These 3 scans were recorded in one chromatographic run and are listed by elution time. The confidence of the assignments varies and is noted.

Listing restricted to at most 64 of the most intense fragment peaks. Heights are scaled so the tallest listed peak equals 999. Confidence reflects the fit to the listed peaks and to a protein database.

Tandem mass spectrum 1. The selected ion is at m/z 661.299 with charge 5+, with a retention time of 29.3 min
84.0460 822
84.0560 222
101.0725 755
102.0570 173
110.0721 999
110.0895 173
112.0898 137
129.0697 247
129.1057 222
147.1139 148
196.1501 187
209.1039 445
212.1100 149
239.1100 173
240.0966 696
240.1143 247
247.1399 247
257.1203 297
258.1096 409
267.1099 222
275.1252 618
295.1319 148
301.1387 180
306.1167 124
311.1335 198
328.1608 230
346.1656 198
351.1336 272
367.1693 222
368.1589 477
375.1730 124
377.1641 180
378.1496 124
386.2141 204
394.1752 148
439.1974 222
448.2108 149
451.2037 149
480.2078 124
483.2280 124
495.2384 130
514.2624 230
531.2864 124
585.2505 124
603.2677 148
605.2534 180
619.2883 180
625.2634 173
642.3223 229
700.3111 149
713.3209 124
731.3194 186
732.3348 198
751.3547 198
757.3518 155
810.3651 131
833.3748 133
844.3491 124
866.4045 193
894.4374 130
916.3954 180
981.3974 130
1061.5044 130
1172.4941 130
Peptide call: unidentified

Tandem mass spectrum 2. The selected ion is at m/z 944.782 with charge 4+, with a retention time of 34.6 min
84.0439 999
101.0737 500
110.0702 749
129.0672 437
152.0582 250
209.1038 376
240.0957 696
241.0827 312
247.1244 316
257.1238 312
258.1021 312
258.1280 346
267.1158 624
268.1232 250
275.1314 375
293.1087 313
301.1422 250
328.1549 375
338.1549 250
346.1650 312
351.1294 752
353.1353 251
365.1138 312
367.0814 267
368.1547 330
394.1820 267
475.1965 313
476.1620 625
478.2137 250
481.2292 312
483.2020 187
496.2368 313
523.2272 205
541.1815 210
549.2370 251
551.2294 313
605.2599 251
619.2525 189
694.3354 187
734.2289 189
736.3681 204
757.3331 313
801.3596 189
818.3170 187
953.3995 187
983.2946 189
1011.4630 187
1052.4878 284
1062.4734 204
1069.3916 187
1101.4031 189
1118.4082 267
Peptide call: no reliable match

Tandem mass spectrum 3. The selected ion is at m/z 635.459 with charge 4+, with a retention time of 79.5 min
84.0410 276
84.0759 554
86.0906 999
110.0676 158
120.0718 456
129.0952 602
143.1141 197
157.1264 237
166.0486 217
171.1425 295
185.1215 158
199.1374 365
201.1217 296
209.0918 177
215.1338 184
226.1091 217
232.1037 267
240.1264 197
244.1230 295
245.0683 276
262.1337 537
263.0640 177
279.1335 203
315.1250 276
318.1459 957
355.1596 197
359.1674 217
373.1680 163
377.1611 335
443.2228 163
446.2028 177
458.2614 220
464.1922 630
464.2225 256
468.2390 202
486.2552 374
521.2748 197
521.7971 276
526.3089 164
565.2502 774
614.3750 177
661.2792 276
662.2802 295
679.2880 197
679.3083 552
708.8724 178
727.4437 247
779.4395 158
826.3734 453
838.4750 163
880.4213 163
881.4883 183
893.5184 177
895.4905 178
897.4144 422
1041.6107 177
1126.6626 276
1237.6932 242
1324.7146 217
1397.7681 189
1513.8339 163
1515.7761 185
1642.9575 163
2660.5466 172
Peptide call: no confident match

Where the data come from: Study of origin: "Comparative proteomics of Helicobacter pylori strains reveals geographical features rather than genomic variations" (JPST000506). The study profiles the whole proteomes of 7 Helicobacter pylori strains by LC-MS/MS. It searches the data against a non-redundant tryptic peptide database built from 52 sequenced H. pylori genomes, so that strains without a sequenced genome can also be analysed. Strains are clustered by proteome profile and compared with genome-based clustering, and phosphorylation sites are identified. Sample details: organism: Helicobacter pylori. The proteins were cleaved with trypsin.